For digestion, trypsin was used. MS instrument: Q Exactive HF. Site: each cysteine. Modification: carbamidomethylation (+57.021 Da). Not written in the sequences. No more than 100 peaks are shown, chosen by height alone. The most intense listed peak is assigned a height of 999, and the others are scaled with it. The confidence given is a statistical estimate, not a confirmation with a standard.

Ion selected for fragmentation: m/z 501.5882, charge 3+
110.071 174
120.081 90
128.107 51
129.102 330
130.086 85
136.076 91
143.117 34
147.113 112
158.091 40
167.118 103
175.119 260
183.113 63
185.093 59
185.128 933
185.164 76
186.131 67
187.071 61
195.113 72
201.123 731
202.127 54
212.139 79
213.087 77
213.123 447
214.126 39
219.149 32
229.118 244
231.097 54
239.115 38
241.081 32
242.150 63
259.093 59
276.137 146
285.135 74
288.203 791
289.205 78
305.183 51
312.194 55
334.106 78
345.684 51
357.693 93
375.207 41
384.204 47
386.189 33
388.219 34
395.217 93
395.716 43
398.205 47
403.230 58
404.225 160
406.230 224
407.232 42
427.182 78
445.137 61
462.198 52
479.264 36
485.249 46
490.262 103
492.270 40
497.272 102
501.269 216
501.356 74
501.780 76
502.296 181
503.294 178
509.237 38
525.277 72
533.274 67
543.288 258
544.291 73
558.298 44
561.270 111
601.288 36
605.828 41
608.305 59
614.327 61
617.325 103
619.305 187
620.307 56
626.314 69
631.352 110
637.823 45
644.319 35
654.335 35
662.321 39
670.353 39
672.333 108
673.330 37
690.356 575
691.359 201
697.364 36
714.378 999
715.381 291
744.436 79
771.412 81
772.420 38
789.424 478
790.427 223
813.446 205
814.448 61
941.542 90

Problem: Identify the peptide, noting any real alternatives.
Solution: VEGEM(+15.99)KVPDVDIR [0.99]

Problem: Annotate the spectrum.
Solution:
y1-NH3+	158.091
y1+	175.119
a2+	201.123
a2+ M+1	202.127
b2+	229.118
y2+	288.203
y2+ M+1	289.205
internal GEM(+15.99)	334.106
y6++	357.693
internal M(+15.99)KV	375.207
b7-H2O++	386.189
y3+	403.230
internal PDVD	427.182
internal GEM(+15.99)K	462.198
y11-CH4SO++	605.828
y5+	617.325
b6-CH4SO+	626.314
y11++	637.823
y6+	714.378
y6+ M+1	715.381
y7+	813.446
y7+ M+1	814.448
y8+	941.542